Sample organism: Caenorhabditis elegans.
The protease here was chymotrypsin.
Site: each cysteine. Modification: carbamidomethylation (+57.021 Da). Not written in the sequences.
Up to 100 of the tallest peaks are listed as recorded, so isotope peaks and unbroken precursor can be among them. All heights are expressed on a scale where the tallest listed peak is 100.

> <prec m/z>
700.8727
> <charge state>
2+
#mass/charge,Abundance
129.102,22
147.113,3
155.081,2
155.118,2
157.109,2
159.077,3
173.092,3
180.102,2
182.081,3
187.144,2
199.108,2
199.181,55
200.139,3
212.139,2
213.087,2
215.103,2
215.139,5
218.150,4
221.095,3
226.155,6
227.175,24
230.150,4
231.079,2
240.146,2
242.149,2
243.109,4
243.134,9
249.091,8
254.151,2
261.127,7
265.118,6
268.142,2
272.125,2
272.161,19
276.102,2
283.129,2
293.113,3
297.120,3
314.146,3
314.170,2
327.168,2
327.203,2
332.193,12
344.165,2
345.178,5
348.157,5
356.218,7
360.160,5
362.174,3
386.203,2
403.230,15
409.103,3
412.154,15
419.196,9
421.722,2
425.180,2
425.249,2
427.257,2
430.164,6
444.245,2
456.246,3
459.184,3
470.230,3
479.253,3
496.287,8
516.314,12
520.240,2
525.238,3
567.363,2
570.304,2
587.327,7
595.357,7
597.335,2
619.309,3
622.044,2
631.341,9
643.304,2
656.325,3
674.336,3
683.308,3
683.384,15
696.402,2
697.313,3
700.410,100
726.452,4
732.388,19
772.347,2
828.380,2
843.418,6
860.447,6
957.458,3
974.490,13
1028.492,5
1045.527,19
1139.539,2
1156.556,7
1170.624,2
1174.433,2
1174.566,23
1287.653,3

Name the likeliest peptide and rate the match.
IIEANQTDLANAK (confidence 0.99)

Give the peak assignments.
y1 at 147.113, y2 at 218.150, y3 at 332.193, y4 at 403.230, y5 at 516.314, y6 at 631.341, y7 at 732.388, y8 at 860.447, y9 at 974.490, y10 at 1045.527, y11 at 1174.566, y12 at 1287.653, b2 at 227.175, b3 at 356.218, b4 at 427.257, y1-H2O at 129.102, y2-H2O at 200.139, y4-NH3 at 386.203, y8-NH3 at 843.418, y8-H2O++ at 421.722, y9-NH3 at 957.458, y10-NH3 at 1028.492, y11-H2O at 1156.556, a2 at 199.181, int IE-CO at 215.139, int NQ at 243.109, int IE at 243.134, int ANQ at 314.146, int IEA at 314.170, int NQTD at 459.184